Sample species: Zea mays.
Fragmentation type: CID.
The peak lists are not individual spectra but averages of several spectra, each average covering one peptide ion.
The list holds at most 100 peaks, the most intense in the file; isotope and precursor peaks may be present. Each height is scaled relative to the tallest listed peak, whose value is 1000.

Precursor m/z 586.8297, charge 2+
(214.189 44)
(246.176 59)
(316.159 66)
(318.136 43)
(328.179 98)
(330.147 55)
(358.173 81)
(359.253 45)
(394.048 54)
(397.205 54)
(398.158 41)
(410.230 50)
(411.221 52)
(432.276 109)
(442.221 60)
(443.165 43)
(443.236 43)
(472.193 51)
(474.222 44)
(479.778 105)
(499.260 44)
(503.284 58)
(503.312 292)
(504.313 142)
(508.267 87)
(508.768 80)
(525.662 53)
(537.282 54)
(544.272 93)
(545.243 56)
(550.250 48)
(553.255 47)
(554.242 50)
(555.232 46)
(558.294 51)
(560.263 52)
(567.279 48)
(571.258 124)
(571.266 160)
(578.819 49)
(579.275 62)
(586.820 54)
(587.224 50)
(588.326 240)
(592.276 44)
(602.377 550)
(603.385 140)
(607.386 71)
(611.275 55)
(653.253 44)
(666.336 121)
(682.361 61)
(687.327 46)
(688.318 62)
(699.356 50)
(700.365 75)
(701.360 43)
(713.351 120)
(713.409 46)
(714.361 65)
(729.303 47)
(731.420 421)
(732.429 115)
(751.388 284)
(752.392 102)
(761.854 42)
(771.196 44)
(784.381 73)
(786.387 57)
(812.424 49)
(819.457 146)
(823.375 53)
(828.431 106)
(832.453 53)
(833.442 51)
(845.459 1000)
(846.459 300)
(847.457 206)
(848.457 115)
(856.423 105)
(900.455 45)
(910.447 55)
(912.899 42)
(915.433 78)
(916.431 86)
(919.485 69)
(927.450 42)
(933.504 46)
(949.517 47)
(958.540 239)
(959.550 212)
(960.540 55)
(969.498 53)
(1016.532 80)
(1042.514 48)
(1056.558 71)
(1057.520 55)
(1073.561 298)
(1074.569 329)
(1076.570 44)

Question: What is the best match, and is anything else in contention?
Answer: VDINEVASVVK
Chance of being right: 0.99

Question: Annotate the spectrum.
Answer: 246.18 y2 | 328.18 b3 | 432.28 y4 | 442.22 b4 | 472.19 int. DINE | 479.78 y9 2+ | 503.31 y5 | 504.31 y5 isotope | 537.28 y10 2+ | 553.26 b5-H2O | 554.24 b5-NH3 | 571.27 b5 | 586.82 precursor 2+ | 602.38 y6 | 603.39 y6 isotope | 713.41 y7-H2O | 731.42 y7 | 732.43 y7 isotope | 828.43 y8-NH3 | 845.46 y8 | 846.46 y8 isotope | 847.46 y8 2nd isotope | 848.46 y8 3rd isotope | 910.45 b9-NH3 | 927.45 b9 | 958.54 y9 | 959.55 y9 isotope | 960.54 y9 2nd isotope | 1056.56 y10-NH3 | 1073.56 y10 | 1074.57 y10 isotope

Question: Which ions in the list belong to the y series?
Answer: y2, y4, y5, y6, y7, y8, y9 and y10.

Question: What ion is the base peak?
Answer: m/z: 845.459 | Ion: y8 | Description: the last 8 residues (NEVASVVK), charge 1+